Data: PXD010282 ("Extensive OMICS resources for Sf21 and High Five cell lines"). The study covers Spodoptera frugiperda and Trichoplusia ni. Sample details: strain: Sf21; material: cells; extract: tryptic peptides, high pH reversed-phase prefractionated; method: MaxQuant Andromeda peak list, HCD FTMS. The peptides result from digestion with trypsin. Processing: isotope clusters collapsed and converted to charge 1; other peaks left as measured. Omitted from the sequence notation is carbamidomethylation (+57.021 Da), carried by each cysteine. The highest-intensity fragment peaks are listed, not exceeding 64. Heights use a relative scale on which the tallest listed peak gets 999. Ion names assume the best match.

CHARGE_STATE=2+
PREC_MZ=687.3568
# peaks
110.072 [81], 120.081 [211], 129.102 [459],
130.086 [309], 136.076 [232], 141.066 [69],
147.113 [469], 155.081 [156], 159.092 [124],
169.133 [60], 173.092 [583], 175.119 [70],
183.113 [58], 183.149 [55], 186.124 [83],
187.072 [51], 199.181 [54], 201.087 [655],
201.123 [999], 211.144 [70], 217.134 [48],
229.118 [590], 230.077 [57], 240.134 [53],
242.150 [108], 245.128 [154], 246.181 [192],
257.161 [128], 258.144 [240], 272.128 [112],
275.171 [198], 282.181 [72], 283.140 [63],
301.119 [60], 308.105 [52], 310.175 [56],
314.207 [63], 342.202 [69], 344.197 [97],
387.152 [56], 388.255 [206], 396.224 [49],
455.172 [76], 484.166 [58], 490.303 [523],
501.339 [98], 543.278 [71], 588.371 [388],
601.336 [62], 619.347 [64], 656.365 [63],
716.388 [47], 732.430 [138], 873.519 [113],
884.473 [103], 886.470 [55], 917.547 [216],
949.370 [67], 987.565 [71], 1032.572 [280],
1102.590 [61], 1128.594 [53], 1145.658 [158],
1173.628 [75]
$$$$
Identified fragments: 129.10: y1-18, 130.09: y1-17, 147.11: y1, 159.09: imm. W, 173.09: a2, 201.09: b2, 257.16: y2-18, 258.14: y2-17, 275.17: y2, 314.21: int(SLL), 387.15: b4, 388.26: y3, 484.17: b5-17, 501.34: y4, 588.37: y5, 873.52: y7, 987.57: y8, 1102.59: y9, 1173.63: y10
Proposed sequence: AEADNWVSLLQK 0.99
PTMs: none
Cleavages seen: 9 of 11
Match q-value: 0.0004